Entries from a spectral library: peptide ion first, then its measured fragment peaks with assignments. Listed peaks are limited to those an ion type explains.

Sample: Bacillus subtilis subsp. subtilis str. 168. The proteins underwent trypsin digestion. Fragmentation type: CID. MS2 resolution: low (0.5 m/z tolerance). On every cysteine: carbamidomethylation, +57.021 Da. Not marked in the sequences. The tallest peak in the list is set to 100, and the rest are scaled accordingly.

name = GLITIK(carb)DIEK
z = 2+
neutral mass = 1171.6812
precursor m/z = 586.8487
|| mass/charge || Intensity || ion ||
|| 276.22 || 6 || y2+ ||
|| 284.16 || 13 || b3+ ||
|| 367.24 || 14 || b4-H2O+ ||
|| 385.22 || 22 || b4+ ||
|| 445.32 || 11 || y7++ ||
|| 498.33 || 21 || b5+ ||
|| 501.84 || 56 || y8++ ||
|| 504.30 || 32 || y4+ ||
|| 577.66 || 72 || precursor-H2O++ ||
|| 652.37 || 12 || b6-NH3+ ||
|| 658.41 || 9 || y5-NH3+ ||
|| 669.55 || 9 || b6+ ||
|| 675.35 || 99 || y5+ ||
|| 784.32 || 6 || b7+ ||
|| 788.48 || 41 || y6+ ||
|| 889.56 || 100 || y7+ ||
|| 897.64 || 8 || b8+ ||
|| 1002.68 || 12 || y8+ ||
|| 1008.56 || 6 || b9-H2O+ ||
|| 1026.61 || 13 || b9+ ||
$$$$
Estimated confidence: fairly confident